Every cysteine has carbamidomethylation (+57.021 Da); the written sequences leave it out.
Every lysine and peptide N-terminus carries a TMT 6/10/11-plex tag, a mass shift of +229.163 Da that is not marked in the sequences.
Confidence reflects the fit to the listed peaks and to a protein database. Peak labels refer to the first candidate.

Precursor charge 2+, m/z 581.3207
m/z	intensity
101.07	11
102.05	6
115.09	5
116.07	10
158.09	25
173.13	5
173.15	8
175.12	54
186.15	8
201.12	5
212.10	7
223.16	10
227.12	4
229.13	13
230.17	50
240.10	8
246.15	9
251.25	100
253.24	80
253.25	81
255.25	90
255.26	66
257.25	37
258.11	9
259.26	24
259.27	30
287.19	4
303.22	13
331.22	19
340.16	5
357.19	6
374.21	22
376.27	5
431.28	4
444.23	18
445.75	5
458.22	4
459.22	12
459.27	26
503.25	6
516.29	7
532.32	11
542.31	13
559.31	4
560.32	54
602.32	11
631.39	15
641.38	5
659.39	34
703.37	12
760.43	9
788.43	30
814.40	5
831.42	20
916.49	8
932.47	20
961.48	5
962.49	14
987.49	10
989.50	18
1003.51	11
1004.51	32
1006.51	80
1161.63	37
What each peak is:
175.12 y1
246.15 y2
374.21 y3
503.25 y4
602.32 y5
703.37 y6
831.42 y7
331.22 b1
459.27 b2
560.32 b3
659.39 b4
788.43 b5
916.49 b6
158.09 y1-NH3
229.13 y2-NH3
357.19 y3-NH3
814.40 y7-NH3
542.31 b3-H2O
641.38 b4-H2O
303.22 a1
431.28 a2
532.32 a3
631.39 a4
760.43 a5
1161.63 precursor
458.22 internal-QTVE
101.07 immonium Q
102.05 immonium E
230.17 tag ion
Interpretation: TQTVEQAR
Certainty: confident
Chemical formula: C45[13C]4H85N14[15N]O17
Calculated monoisotopic mass: 1160.6352 Da
Precursor mass error: -7.2 ppm
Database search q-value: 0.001
Residues the ladder does not order: none

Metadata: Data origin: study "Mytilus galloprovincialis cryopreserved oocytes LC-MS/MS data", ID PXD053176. The sample material stems from Mytilus galloprovincialis. Sample details: material: oocytes; multiplexed conditions: seawater control, DMSO 1.5 M, ethylene glycol 1.5 M, each cryoprotectant with flash freezing or monitored slow freezing; fraction: 1. The protease here was trypsin. Instrument: LTQ Orbitrap Elite.